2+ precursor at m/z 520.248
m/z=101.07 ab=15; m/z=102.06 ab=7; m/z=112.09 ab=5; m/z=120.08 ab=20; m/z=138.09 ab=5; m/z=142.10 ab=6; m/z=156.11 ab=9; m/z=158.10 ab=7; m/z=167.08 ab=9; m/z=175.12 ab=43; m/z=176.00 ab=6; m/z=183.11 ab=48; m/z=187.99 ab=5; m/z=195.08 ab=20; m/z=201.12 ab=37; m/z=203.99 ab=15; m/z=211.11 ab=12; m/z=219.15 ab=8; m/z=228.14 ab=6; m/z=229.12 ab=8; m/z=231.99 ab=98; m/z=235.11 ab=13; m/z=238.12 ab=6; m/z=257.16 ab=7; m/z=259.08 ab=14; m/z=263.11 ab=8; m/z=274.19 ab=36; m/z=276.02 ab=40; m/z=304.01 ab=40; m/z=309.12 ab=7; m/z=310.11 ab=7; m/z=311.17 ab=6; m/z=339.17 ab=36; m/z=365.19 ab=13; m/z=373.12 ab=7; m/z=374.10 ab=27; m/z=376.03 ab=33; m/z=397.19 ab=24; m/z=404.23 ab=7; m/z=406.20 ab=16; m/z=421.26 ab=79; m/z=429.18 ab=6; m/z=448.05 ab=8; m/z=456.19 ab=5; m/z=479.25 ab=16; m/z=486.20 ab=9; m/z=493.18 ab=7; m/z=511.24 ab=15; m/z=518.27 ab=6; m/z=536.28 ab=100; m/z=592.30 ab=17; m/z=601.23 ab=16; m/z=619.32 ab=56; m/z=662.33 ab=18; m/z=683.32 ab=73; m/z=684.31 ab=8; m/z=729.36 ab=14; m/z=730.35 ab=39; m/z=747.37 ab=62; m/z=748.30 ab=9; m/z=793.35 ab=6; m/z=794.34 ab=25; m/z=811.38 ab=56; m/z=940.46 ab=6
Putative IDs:
#1 EVQM[Oxidation]DFVR | 99%
Formula: C44H70N12O15S
Explained intensity: 55%
Cleavages seen: 6 of 7
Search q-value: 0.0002
Order not fixed by the main ion series: E1-V2
Identified fragments:
175.12 y1
274.19 y2
421.26 y3
536.28 y4
683.32 y5
811.38 y6
406.20 y6++
229.12 b2
257.16 y2-NH3
404.23 y3-NH3
518.27 y4-H2O
619.32 y5-CH4SO
747.37 y6-CH4SO
794.34 y6-NH3
397.19 y6-H2O++
211.11 b2-H2O
339.17 b3-H2O
486.20 b4-H2O
601.23 b5-H2O
748.30 b6-H2O
201.12 a2
511.24 prec-H2O++
228.14 int. VQ
120.08 imm(F)

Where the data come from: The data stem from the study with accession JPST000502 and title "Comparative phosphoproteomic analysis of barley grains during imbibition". The sample: organism: Hordeum vulgare; strain: Golden Promise; material: embryo; extract: phosphopeptide enrichment (HAMMOC, titania). The digest was prepared with trypsin. Acquisition instrument: TripleTOF 5600.